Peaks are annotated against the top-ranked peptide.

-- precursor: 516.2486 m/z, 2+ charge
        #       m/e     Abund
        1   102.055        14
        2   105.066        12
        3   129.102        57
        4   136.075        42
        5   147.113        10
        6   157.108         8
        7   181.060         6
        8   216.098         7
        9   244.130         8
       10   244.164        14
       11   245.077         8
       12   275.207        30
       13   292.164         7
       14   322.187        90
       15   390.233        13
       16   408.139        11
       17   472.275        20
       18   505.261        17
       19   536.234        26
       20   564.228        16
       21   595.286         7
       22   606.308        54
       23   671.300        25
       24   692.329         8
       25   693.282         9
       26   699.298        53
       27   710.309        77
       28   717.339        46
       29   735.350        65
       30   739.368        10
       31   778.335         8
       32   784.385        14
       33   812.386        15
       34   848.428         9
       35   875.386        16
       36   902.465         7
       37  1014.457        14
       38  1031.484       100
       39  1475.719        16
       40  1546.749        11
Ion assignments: 322.187 = y(2) | 778.335 = y(6) | 875.386 = y(7) | 595.286 = b(5) | 710.309 = b(6) | 157.108 = y(1)-H2O | 693.282 = b(6)-NH3 | 1031.484 = precursor | 102.055 = E immonium
Best match: RPPEDDFR
Confidence in the match: high, 98%
Other contenders: none in contention
Precursor mass error: -0.5 ppm
Explained intensity: 34%
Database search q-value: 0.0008

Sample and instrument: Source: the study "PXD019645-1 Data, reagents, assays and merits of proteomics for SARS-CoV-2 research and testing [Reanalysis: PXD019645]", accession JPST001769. The digestion used trypsin. Which instrument? Orbitrap Fusion Lumos.